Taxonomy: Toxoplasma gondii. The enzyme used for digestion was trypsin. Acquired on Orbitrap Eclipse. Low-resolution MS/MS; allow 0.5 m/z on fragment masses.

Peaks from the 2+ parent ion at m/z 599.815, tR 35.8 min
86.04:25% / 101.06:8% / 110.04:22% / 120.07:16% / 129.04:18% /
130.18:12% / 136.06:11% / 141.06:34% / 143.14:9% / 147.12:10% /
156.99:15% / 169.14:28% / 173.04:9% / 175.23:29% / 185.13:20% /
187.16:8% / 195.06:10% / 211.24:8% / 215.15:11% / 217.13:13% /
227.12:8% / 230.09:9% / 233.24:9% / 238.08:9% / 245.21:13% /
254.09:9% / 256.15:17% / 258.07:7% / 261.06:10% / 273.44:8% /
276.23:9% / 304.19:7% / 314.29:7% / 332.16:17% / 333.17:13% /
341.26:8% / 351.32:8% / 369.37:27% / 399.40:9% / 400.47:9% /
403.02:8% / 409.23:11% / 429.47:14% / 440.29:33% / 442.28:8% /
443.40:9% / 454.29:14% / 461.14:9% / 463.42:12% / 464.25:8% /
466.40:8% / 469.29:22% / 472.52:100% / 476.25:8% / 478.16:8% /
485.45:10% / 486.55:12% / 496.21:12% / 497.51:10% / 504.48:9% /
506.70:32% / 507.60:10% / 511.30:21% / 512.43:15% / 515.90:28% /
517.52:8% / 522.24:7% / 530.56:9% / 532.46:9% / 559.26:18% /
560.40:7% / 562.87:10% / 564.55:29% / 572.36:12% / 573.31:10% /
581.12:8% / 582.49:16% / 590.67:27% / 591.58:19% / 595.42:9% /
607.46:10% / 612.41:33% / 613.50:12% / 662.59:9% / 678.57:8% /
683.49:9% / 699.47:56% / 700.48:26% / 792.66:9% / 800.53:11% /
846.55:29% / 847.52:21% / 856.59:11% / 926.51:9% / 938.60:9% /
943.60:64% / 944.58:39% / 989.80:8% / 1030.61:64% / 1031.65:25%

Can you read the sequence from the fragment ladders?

Precursor neutral mass is 1197.615 Da (m/z 599.815, charge state 2+).

In the y series, reading runs from the C-terminus and begins at water plus a proton (19.018):
y1 175.23: +156.21 = R
y3 369.37: +194.14 = a mass that would fit G + H, or P + P
y4 440.29: +70.92 = A
y5 511.30: +71.01 = A
y6 612.41: +101.11 = T
y7 699.47: +87.06 = S
y8 846.55: +147.08 = F
y9 943.60: +97.05 = P
y10 1030.61: +87.01 = S
Going from the last y ion to the whole peptide (MH+): 168.01 = a mass that would fit A + P

b ladder (N-terminus first), start = proton (1.007):
b2 169.14: +168.13 = a mass that would fit A + P
b3 256.15: +87.01 = S

Together the steps give <168.13>SPFSTAA<194.14>R, with each open stretch written as its mass.

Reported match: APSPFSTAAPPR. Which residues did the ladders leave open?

AP accounts for the 168.13 gap (calc. 168.090).
PP accounts for the 194.14 gap (calc. 194.106).
Whole peptide: calculated 1197.614 Da, measured 1197.615.

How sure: 0.99
Peak labels:
m/z 175.23: y(1)
m/z 369.37: y(3)
m/z 440.29: y(4)
m/z 511.30: y(5)
m/z 612.41: y(6)
m/z 699.47: y(7)
m/z 846.55: y(8)
m/z 943.60: y(9)
m/z 472.52: y(9)(2+)
m/z 1030.61: y(10)
m/z 515.90: y(10)(2+)
m/z 564.55: y(11)(2+)
m/z 169.14: b(2)
m/z 256.15: b(3)
m/z 351.32: y(3)-H2O
m/z 595.42: y(6)-NH3
m/z 926.51: y(9)-NH3
m/z 141.06: a(2)
m/z 120.07: imm F
m/z 613.50: y(6) M+1
m/z 700.48: y(7) M+1
m/z 944.58: y(9) M+1
m/z 1031.65: y(10) M+1